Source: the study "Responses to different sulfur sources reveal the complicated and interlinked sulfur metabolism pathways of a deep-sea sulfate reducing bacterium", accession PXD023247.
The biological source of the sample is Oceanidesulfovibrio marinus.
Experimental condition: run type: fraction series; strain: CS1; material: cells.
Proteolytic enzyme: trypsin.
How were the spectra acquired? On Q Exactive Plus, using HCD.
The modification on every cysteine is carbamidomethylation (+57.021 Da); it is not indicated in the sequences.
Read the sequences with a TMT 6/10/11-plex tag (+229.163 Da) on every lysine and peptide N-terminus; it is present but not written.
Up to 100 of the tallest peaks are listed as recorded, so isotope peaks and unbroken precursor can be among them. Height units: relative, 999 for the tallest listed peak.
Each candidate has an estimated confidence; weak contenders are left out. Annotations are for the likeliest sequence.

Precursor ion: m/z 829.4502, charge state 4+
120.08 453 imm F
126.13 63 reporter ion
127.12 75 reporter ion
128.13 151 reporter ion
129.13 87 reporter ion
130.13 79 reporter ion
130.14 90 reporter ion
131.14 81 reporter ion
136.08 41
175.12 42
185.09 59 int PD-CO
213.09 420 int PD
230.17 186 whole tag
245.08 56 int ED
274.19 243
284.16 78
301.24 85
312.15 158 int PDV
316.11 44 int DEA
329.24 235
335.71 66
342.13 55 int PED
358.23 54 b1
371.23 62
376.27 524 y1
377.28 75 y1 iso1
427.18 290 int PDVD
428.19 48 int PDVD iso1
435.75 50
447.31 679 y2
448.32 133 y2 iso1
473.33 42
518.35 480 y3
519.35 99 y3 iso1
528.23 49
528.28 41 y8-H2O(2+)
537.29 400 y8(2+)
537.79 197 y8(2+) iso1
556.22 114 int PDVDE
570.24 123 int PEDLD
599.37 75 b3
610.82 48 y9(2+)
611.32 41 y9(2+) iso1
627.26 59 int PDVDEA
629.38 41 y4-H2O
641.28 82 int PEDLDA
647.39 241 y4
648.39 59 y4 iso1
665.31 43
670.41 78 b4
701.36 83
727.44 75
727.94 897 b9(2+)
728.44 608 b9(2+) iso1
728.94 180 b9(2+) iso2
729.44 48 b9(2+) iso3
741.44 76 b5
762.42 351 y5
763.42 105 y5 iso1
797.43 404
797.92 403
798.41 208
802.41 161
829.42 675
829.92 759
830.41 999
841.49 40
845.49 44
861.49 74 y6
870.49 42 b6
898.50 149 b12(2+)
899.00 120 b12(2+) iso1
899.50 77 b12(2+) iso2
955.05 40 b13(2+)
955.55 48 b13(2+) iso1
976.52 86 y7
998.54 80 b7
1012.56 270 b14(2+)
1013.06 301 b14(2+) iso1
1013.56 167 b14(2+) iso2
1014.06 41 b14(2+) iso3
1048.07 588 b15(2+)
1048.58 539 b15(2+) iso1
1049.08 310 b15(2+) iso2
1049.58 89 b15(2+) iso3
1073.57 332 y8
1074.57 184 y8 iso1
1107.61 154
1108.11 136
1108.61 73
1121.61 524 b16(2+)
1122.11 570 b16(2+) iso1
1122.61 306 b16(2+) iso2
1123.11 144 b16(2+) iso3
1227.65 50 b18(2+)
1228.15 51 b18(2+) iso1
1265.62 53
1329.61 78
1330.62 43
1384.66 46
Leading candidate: QLQAAEQVKPEDLDAFPDVDEAAK (prob. 0.99)
Modifications: only the fixed ones | Chemical formula: C138[13C]12H239N32[15N]3O48 | Mass error: +2.0 ppm | Bonds covered: 19 of 23 | From protein: Chaperone protein HtpG (htpG, A0ABX6NKX9) | Residues: 479-502 | Protein's organism: Oceanidesulfovibrio marinus